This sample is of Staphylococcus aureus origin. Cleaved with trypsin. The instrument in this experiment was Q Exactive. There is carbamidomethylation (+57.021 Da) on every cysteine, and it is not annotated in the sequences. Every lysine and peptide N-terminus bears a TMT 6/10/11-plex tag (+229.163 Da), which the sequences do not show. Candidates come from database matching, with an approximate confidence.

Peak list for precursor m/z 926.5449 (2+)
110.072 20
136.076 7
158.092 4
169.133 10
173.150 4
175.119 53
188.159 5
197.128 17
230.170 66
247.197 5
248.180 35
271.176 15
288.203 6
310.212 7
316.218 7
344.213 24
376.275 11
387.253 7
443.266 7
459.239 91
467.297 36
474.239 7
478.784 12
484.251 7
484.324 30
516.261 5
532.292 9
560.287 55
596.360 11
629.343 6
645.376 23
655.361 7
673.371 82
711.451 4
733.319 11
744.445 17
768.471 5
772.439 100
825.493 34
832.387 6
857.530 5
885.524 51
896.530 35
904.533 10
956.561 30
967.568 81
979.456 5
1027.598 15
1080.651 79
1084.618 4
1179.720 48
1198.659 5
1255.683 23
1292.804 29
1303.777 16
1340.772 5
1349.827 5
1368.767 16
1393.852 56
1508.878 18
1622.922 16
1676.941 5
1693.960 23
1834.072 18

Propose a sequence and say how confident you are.
1) NDTLVIAAGGGGIPVIR 99%

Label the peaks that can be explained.
158.092 (y1-17), 169.133 (int(PV-28)), 175.119 (y1), 197.128 (int(PV)), 230.170 (cleaved tag), 271.176 (y2-17), 288.203 (y2), 310.212 (int(IPV)), 316.218 (a1), 344.213 (b1), 459.239 (b2), 467.297 (y4-17), 484.324 (y4), 532.292 (a3), 560.287 (b3), 645.376 (a4), 655.361 (b4-18), 673.371 (b4), 711.451 (y7), 744.445 (a5), 768.471 (y8), 772.439 (b5), 825.493 (y9), 857.530 (a6), 885.524 (b6), 896.530 (y10), 956.561 (b7), 967.568 (y11), 1027.598 (b8), 1080.651 (y12), 1084.618 (b9), 1179.720 (y13), 1198.659 (b11), 1255.683 (b12), 1292.804 (y14), 1340.772 (a13), 1368.767 (b13), 1393.852 (y15), 1508.878 (y16)

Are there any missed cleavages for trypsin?
No missed cleavages.

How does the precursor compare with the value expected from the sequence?
From the calculated m/z, 926.5463, an error of -1.5 ppm follows.

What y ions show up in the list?
y1, y2, y4, y7, y8, y9, y10, y11, y12, y13, y14, y15 and y16.